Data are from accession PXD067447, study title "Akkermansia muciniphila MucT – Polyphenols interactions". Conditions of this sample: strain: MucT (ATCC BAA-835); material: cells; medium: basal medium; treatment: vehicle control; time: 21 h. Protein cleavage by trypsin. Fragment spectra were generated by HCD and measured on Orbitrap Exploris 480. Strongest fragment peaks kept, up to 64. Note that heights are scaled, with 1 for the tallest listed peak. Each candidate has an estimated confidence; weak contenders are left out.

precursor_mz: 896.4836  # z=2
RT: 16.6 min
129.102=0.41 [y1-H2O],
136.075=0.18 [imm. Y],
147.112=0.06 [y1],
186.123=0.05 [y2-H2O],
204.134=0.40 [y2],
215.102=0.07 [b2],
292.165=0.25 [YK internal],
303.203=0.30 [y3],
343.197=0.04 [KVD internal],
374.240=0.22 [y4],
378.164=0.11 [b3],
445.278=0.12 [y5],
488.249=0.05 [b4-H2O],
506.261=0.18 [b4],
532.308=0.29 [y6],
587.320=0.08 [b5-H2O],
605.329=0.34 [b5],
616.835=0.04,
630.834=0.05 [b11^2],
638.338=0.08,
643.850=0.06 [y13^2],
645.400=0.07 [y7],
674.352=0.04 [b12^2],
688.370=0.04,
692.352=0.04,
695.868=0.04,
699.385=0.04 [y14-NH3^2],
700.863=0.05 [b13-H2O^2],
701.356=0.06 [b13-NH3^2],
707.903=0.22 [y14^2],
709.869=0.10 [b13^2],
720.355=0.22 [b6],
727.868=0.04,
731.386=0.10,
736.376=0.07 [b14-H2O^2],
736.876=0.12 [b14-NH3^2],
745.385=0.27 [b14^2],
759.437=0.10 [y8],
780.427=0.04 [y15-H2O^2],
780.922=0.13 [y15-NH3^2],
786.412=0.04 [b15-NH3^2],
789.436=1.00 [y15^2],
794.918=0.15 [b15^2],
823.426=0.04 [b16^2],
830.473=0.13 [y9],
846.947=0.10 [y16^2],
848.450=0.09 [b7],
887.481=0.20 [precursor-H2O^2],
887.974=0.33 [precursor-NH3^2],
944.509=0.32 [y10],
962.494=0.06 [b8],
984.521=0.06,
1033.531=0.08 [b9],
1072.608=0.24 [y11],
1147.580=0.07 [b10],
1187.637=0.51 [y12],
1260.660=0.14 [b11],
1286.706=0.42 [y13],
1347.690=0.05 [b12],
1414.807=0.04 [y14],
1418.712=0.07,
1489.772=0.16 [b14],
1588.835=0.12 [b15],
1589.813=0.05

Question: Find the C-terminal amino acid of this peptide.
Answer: K, lysine.

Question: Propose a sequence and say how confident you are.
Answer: VDYKVDKNANISAAVGK [near certain]

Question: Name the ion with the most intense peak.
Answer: The ion y15^2 accounts for m/z 789.436: the last 15 residues (YKVDKNANISAAVGK), charge 2+.

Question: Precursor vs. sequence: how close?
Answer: With a calculated m/z of 896.4836, the error comes to 0.0 ppm.